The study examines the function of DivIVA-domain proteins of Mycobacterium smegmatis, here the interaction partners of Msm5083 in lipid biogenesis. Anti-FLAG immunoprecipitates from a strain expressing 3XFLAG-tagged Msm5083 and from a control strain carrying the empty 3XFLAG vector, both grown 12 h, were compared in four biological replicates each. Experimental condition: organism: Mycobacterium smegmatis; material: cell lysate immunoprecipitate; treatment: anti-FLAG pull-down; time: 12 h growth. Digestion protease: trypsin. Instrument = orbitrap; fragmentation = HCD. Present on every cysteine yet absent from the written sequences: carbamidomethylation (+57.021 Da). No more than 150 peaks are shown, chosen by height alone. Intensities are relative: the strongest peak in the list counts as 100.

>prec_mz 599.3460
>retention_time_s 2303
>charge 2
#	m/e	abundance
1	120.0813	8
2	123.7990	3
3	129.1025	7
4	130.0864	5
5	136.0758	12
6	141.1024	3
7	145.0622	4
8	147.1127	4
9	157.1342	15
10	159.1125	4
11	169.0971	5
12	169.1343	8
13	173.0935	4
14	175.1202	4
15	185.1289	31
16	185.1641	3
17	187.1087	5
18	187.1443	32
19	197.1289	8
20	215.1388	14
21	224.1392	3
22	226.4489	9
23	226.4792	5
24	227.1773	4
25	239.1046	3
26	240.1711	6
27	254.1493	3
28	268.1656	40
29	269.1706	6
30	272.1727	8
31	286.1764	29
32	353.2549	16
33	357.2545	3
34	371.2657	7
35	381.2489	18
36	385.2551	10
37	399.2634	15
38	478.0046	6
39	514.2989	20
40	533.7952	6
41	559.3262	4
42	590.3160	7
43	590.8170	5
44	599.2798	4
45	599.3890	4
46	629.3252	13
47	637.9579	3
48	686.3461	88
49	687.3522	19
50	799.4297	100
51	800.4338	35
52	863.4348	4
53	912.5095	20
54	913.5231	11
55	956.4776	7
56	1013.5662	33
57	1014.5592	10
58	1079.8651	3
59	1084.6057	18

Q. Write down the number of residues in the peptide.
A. It contains 11 residues.

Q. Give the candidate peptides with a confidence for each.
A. {"IATIIGDELPR": "secure"}

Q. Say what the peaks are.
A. 157.1342 is a(2); 173.0935 is int. AT; 175.1202 is y(1); 185.1289 is b(2); 187.1443 is int. TI-28; 197.1289 is int. TI-18; 215.1388 is int. TI; 227.1773 is int. II; 268.1656 is b(3)-18; 269.1706 is b(3)-18 M+1; 272.1727 is y(2); 286.1764 is b(3); 371.2657 is a(4); 381.2489 is b(4)-18; 385.2551 is y(3); 399.2634 is b(4); 514.2989 is y(4); 533.7952 is y(10)-18^2; 629.3252 is y(5); 686.3461 is y(6); 687.3522 is y(6) M+1; 799.4297 is y(7); 800.4338 is y(7) M+1; 912.5095 is y(8); 1013.5662 is y(9); 1084.6057 is y(10)

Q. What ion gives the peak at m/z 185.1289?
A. The signal at m/z 185.1289 corresponds to b(2), namely the first 2 residues (IA), charge 1+.